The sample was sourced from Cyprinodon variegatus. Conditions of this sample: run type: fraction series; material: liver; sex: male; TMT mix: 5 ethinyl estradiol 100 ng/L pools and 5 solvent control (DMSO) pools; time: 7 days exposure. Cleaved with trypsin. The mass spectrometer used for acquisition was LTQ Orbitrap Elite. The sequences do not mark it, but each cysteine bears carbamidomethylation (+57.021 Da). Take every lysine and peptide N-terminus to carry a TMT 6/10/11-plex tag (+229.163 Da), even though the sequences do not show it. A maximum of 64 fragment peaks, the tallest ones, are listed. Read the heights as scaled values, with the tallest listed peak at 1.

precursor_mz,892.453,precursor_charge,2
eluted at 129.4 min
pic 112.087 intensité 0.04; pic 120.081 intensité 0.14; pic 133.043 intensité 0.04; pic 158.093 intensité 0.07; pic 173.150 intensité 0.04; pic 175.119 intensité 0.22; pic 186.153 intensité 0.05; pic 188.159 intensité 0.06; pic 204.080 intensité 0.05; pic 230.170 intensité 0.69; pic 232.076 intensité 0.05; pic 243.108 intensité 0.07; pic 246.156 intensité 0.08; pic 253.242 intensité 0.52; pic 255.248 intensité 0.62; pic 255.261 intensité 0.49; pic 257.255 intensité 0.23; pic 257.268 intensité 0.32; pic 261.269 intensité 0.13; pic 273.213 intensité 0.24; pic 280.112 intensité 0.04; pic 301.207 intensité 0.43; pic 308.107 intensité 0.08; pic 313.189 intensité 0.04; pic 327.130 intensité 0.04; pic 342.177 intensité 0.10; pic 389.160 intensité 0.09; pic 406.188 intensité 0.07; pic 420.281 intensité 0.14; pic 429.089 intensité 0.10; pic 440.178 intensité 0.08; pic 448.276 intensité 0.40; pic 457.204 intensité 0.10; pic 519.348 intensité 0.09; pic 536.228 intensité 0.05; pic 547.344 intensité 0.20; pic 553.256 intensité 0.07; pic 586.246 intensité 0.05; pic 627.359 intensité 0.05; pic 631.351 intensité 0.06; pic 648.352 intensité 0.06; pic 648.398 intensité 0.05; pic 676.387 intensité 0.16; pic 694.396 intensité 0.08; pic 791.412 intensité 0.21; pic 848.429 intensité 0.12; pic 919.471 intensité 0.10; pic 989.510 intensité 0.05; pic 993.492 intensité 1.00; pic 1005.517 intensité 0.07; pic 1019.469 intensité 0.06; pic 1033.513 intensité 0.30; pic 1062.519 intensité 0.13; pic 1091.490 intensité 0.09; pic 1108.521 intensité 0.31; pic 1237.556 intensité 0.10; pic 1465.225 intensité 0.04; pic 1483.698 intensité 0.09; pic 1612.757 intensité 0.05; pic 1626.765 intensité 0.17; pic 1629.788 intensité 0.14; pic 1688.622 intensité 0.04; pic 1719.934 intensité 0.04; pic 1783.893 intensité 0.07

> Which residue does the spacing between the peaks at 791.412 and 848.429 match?
The gap equals 57.017 and corresponds to glycine (G), which has a residue mass of 57.021.

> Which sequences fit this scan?
AFVEN(+0.98)GANVVFCAR, probability 0.99

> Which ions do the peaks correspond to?
175.119 y1; 246.156 y2; 406.188 y3; 553.256 y4; 993.492 y9; 1108.521 y10; 1237.556 y11; 1483.698 y13; 301.207 b1; 448.276 b2; 547.344 b3; 676.387 b4; 791.412 b5; 848.429 b6; 919.471 b7; 1033.513 b8; 158.093 y1-17; 389.160 y3-17; 536.228 y4-17; 1091.490 y10-17; 273.213 a1; 420.281 a2; 519.348 a3; 1005.517 a8; 1783.893 prec; 204.080 int(CA-28); 232.076 int(CA); 243.108 int(GAN); 280.112 int(FC-28); 308.107 int(FC); 313.189 int(NVV); 342.177 int(GANV); 112.087 immonium R-17; 120.081 immonium F; 133.043 immonium C(cam); 230.170 tag ion